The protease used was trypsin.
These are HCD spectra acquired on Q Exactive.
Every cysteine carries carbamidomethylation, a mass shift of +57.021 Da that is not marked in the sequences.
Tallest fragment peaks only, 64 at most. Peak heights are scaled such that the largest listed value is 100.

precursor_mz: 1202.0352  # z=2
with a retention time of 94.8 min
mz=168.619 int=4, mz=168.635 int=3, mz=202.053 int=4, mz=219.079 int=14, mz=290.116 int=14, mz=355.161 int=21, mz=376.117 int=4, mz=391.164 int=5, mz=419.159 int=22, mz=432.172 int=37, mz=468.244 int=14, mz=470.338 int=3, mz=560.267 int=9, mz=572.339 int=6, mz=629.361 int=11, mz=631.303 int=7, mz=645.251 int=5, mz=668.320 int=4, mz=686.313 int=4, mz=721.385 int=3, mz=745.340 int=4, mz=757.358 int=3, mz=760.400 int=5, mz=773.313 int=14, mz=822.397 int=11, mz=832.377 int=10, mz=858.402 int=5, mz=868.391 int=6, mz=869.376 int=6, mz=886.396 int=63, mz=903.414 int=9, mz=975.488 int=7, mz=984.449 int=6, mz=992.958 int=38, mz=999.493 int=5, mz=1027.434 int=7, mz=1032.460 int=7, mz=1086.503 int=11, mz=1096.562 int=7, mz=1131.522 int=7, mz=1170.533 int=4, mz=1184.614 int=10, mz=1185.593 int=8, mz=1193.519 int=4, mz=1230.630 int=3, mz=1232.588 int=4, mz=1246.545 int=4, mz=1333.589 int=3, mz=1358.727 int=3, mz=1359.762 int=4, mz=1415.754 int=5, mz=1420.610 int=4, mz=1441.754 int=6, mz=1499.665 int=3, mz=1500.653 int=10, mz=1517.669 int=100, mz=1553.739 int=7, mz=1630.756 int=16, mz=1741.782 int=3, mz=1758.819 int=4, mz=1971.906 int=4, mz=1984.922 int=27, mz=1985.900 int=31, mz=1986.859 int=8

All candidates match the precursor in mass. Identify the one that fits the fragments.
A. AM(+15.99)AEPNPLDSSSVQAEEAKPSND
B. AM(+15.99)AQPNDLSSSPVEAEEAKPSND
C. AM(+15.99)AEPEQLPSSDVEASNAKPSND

AM(+15.99)AEPEQLPSSDVEASNAKPSND, listed as C.

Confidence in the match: 99%
Annotation:
| m/z | ion |
|---|---|
| 1517.669 | y(15) |
| 886.396 | b(8) |
| 992.958 | y(19)^2+ |
| 432.172 | y(4) |
| 1984.922 | y(19) |
| 419.159 | b(4) |
| 355.161 | b(4)-64 |
| 1630.756 | y(16) |
| 290.116 | b(3) |
| 219.079 | b(2) |
| 468.244 | int. PEQL |
| 773.313 | b(7) |
| 822.397 | b(8)-64 |
| 832.377 | y(8) |
| 1500.653 | b(14) |
| 560.267 | y(5) |
| 903.414 | y(9) |
| 1032.460 | y(10) |
| 631.303 | y(6) |
| 1131.522 | y(11) |
| 984.449 | y(19)-17^2+ |
| 868.391 | b(8)-18 |
| 869.376 | b(8)-17 |
| 391.164 | a(4) |
| 645.251 | b(6) |
| 858.402 | a(8) |
| 1971.906 | b(19) |
| 1758.819 | y(17) |
| 745.340 | y(7) |
| 1420.610 | y(14) |
| 1193.519 | precursor-17^2+ |
| 1246.545 | y(12) |
| 1741.782 | y(17)-17 |
| 1333.589 | y(13) |
| 1499.665 | y(15)-18 |